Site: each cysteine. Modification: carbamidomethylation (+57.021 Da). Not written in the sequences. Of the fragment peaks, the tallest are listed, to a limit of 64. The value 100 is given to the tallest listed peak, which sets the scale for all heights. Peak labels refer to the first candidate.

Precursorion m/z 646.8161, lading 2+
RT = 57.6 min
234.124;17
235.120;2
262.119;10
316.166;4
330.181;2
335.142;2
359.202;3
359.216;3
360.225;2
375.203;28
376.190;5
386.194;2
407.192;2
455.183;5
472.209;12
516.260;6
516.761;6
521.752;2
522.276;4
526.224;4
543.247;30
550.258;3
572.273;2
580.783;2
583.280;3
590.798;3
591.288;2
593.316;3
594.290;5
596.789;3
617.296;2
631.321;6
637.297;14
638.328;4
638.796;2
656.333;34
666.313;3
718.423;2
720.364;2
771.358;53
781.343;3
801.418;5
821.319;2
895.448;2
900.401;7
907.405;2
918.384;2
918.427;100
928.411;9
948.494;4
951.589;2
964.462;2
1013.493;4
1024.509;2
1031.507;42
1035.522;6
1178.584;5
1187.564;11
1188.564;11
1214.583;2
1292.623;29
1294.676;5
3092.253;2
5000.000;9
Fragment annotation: 472.21 = y3 | 543.25 = y4 | 656.33 = y5 | 771.36 = y6 | 918.43 = y7 | 1031.51 = y8 | 516.26 = y8++ | 1178.58 = y9 | 262.12 = b2 | 375.20 = b3 | 522.28 = b4 | 637.30 = b5 | 455.18 = y3-NH3 | 526.22 = y4-NH3 | 1013.49 = y8-H2O | 580.78 = y9-H2O++ | 234.12 = a2 | 1292.62 = prec | 376.19 = internal-LFD | 516.76 = y8++ M+1
Possible identities:
1. NFLFDIAHCR: 0.99
Molecular formula: C58H85N17O15S | Calculated monoisotopic mass: 1291.6132 Da | Backbone bonds with an ion: 7 of 9 | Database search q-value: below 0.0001 | Observed mass: 1291.618 Da

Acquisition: Taxon: Adineta vaga. Sample details: material: whole animal soluble protein extract. For digestion, trypsin was used. Analysis was carried out on timsTOF Pro.